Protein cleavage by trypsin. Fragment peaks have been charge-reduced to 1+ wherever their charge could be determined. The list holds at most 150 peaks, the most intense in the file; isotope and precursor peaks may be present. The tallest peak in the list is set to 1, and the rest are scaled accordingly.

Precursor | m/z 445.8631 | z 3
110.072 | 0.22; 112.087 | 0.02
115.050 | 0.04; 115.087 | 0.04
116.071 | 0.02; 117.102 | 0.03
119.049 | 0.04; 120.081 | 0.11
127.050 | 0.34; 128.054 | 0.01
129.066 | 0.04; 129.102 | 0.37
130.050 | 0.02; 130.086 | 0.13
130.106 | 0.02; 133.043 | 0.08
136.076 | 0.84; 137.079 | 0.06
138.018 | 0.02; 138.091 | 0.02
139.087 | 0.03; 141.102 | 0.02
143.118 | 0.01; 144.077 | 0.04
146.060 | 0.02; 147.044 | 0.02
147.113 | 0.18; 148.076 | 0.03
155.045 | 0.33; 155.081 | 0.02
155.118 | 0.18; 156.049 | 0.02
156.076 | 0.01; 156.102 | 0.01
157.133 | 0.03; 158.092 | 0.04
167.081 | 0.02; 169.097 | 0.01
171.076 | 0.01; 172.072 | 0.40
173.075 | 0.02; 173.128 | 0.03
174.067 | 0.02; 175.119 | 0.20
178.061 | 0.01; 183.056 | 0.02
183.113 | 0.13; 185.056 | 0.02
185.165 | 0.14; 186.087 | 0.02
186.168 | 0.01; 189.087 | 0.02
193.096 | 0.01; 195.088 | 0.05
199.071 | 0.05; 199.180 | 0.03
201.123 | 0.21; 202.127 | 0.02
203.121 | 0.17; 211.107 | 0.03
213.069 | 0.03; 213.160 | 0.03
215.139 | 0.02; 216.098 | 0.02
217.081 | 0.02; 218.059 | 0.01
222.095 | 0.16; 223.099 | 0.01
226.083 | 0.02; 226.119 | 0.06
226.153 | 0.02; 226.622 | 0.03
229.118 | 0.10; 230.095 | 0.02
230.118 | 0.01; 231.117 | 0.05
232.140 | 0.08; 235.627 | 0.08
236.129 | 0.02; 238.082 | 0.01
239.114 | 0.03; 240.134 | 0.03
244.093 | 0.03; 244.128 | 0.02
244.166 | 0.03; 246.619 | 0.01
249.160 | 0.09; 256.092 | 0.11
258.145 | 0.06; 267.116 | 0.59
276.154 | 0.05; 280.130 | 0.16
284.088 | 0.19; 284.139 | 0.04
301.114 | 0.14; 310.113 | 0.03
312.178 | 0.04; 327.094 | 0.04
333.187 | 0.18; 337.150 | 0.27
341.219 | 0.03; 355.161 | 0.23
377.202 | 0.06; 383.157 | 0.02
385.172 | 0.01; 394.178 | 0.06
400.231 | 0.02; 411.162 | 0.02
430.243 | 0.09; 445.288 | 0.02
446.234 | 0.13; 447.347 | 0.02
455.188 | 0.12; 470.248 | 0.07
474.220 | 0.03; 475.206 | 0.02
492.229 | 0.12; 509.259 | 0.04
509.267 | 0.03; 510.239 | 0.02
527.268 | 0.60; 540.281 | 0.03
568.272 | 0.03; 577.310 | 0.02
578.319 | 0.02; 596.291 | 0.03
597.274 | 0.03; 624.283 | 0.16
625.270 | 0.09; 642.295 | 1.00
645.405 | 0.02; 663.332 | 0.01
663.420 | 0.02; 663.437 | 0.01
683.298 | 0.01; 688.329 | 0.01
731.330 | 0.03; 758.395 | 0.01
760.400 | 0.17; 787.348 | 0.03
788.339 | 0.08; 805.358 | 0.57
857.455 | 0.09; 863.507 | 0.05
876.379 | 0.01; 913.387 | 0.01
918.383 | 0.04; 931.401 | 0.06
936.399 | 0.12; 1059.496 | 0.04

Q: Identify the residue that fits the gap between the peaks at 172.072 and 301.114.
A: The spacing comes out at 129.042. That corresponds to glutamate (E), residue mass 129.043.

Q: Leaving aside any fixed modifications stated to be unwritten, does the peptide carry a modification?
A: Yes, this peptide has deamidation on N7.

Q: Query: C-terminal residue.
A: Arginine, symbol R.

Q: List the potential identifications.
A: GNEVMYN[+0.9840]GHTGR (confidence 99%)

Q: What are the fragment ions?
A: 175.12: y1 +R, 232.14: y2 +G, 333.19: y3 +T, 470.25: y4 +H, 235.63: y4 2+, 527.27: y5 +G, 642.30: y6 +N[+0.9840], 805.36: y7 +Y, 936.40: y8 +M, 172.07: b2 +GN, 301.11: b3 +E, 158.09: y1-NH3, 509.26: y5-H2O, 510.24: y5-NH3, 624.28: y6-H2O, 625.27: y6-NH3, 787.35: y7-H2O, 788.34: y7-NH3, 394.18: y7-H2O 2+, 918.38: y8-H2O, 155.05: b2-NH3, 284.09: b3-NH3, 383.16: b4-NH3, 144.08: a2, 195.09: GH internal, 201.12: EV-CO internal, 203.12: VM-CO internal, 211.11: EV-H2O internal, 216.10: NE-CO internal, 226.08: NE-H2O internal, 229.12: EV internal, 231.12: VM internal, 239.11: HT internal, 244.09: NE internal, 310.11: N[+0.9840]GH internal, 411.16: N[+0.9840]GHT internal, 110.07: immonium H, 112.09: immonium R-NH3, 136.08: immonium Y, 137.08: immonium Y iso1, 156.05: b2-NH3 iso1, 173.08: b2 iso1, 202.13: EV-CO internal iso1, 236.13: y4 2+ iso1

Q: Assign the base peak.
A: m/z 642.295 is identified as y6, representing the last 6 residues (NGHTGR), charge 1+.

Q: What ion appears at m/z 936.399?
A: m/z: 936.399 | Ion: y8 | Description: the last 8 residues (MYNGHTGR), charge 1+